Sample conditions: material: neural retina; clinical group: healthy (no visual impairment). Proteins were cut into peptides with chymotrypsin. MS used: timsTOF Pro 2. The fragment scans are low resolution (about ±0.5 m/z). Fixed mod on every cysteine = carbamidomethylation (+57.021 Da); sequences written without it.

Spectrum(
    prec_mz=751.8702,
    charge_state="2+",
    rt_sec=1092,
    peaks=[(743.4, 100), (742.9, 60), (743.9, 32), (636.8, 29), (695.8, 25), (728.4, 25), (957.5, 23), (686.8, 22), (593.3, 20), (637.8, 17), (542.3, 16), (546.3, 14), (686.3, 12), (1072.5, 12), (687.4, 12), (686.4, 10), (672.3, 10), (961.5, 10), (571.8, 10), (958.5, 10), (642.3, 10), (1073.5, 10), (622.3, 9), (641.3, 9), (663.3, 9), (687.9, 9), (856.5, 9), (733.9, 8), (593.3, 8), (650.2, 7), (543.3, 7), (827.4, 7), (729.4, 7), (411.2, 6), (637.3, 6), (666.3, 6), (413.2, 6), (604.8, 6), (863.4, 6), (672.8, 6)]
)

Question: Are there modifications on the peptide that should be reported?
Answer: No, none.

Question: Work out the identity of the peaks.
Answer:
742.9 → prec-H2O++
636.8 → y_12++
728.4 → y_7
957.5 → y_9
593.3 → y_11++
542.3 → y_5
546.3 → b_5
686.3 → b_13++
1072.5 → y_10
961.5 → b_9
958.5 → y_9 M+1
1073.5 → y_10 M+1
641.3 → y_6
856.5 → y_8
543.3 → y_5 M+1
729.4 → y_7 M+1
413.2 → b_4-H2O

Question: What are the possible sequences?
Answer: ETSLDTKSVSEGHL [confident]

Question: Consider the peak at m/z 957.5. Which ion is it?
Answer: You are looking at y_9 at m/z 957.5, which corresponds to the last 9 residues (TKSVSEGHL), charge 1+.